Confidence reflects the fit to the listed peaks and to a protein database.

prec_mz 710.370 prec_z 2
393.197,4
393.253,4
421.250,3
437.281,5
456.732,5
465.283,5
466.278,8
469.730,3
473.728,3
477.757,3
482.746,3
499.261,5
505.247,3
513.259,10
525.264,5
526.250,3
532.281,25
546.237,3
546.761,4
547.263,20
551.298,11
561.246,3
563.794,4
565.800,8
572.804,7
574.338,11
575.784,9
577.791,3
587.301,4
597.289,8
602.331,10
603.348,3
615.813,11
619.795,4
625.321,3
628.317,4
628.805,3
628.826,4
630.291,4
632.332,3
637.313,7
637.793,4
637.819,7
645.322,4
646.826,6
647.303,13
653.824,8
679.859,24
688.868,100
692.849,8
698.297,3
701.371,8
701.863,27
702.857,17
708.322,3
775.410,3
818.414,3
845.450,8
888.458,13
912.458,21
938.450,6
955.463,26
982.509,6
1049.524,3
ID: LLTHHK(+43.01)DHFTK [good]
Monoisotopic mass: 1418.7419 Da
Matched intensity: 42%
Bond coverage: 9 of 10
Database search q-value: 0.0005
Observed mass: 1418.725 Da
Order not fixed by the main ion series: F9-T10
Annotated peaks:
393.197,4 <unknown>
393.253,4 <unknown>
421.250,3 <unknown>
437.281,5 <a4>
456.732,5 <unknown>
465.283,5 <b4>
466.278,8 <unknown>
469.730,3 <y7-NH3^2+>
473.728,3 <unknown>
477.757,3 <unknown>
482.746,3 <unknown>
499.261,5 <unknown>
505.247,3 <unknown>
513.259,10 <b8^2+>
525.264,5 <unknown>
526.250,3 <unknown>
532.281,25 <y4>
546.237,3 <unknown>
546.761,4 <y8^2+>
547.263,20 <THHK(+43.01) internal>
551.298,11 <unknown>
561.246,3 <HHK(+43.01)D internal>
563.794,4 <unknown>
565.800,8 <unknown>
572.804,7 <unknown>
574.338,11 <a5>
575.784,9 <unknown>
577.791,3 <b9-H2O^2+>
587.301,4 <unknown>
597.289,8 <y9^2+>
602.331,10 <b5>
603.348,3 <unknown>
615.813,11 <unknown>
619.795,4 <unknown>
625.321,3 <unknown>
628.317,4 <b10-H2O^2+>
628.805,3 <b10-NH3^2+>
628.826,4 <unknown>
630.291,4 <y5-NH3>
632.332,3 <unknown>
637.313,7 <b10^2+>
637.793,4 <unknown>
637.819,7 <b10^2+ 13C>
645.322,4 <y10-NH3^2+>
646.826,6 <unknown>
647.303,13 <y5>
653.824,8 <y10^2+>
679.859,24 <unknown>
688.868,100 <unknown>
692.849,8 <unknown>
698.297,3 <unknown>
701.371,8 <parent-H2O^2+>
701.863,27 <parent-NH3^2+>
702.857,17 <unknown>
708.322,3 <unknown>
775.410,3 <unknown>
818.414,3 <y6>
845.450,8 <unknown>
888.458,13 <b7>
912.458,21 <unknown>
938.450,6 <y7-NH3>
955.463,26 <y7>
982.509,6 <unknown>
1049.524,3 <unknown>

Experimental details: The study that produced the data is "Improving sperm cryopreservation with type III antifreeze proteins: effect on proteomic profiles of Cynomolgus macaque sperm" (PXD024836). Conditions of this sample: organism: Macaca fascicularis; material: sperm. Enzymatic digestion was performed using trypsin. Data were collected on timsTOF Pro.